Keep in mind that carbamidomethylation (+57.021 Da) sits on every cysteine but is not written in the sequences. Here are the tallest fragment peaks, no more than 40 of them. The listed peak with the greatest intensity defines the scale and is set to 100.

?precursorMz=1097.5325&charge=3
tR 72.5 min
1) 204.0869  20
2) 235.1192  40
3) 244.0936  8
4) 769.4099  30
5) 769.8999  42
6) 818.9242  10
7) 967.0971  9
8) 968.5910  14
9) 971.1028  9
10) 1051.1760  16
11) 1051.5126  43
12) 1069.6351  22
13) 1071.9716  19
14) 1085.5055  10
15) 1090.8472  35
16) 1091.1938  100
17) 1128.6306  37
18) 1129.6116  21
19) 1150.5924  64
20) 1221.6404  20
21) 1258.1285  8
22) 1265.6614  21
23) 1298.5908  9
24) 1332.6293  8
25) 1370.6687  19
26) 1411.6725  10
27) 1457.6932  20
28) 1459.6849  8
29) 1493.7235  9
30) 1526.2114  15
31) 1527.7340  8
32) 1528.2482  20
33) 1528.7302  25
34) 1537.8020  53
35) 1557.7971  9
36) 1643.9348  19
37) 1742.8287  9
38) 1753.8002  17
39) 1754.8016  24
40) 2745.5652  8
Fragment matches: y12+ 1537.8020; y12++ 769.4099; b14+ M+1 1754.8016; b14+ 1753.8002; b11+ 1411.6725; b10+ 1298.5908; y20++ 1258.1285
Peptide call: LKEEEFCSFQINEVPW[Dioxidation]EDKISILNYK
Probability correct: 35%
Alternatives: something unlisted, 65%
Observed mass: 3289.576 Da

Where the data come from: Taxonomy: Homo sapiens. Peptides were generated by digestion with trypsin. Instrument = Q Exactive; fragmentation = HCD.